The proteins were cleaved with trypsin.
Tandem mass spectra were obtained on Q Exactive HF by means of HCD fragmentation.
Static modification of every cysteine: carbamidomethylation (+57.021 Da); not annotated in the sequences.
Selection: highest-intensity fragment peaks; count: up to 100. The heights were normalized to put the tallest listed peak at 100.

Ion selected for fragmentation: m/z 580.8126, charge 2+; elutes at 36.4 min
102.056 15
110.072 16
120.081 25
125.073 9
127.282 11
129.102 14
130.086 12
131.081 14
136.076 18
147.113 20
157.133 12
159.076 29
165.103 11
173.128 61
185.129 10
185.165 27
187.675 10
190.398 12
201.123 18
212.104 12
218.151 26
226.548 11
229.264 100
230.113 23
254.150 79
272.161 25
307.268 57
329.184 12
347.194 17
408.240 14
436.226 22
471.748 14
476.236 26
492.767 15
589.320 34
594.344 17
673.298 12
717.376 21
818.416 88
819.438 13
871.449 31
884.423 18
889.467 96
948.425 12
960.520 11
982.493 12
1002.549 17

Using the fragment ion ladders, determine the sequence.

The precursor ion at m/z 580.8126 carries charge 2+, so its neutral mass is 1159.611 Da.

We read the y series from the C-terminus, starting from water plus a proton (19.018):
y1 147.113: +128.095 = K
y2 218.151: +71.038 = A
y3 347.194: +129.043 = E
y4 476.236: +129.042 = E
y5 589.320: +113.084 = L/I
y6 717.376: +128.056 = Q
y7 818.416: +101.040 = T
y8 889.467: +71.051 = A
y9 1002.549: +113.082 = L/I
The whole peptide (MH+) lies 158.07 above the last y ion, matching a gap consistent with A + S, or G + T

From the N-terminus, the b series, with one proton (1.007) as its origin:
b2 159.076: +158.069 = a gap consistent with A + S, or G + T
b3 272.161: +113.085 = L/I

Sequence with mass gaps: [158.069]LATQLEEAK. Leu and Ile weigh the same, so both are written L.

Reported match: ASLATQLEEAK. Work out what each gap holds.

The gap of 158.069 is AS, calculated 158.069.
Its calculated mass is 1159.608 Da, and the precursor gives 1159.611.

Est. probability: 0.99
Identified fragments: 147.113 [y1+] | 218.151 [y2+] | 347.194 [y3+] | 476.236 [y4+] | 589.320 [y5+] | 717.376 [y6+] | 818.416 [y7+] | 889.467 [y8+] | 1002.549 [y9+] | 159.076 [b2+] | 272.161 [b3+] | 129.102 [y1-H2O+] | 130.086 [y1-NH3+] | 201.123 [y2-NH3+] | 329.184 [y3-H2O+] | 871.449 [y8-H2O+] | 436.226 [y8-H2O++] | 492.767 [y9-H2O++] | 254.150 [b3-H2O+] | 131.081 [a2+] | 157.133 [int LA-CO] | 185.129 [int LA] | 212.104 [int TQ-H2O] | 230.113 [int TQ] | 102.056 [Imm-E]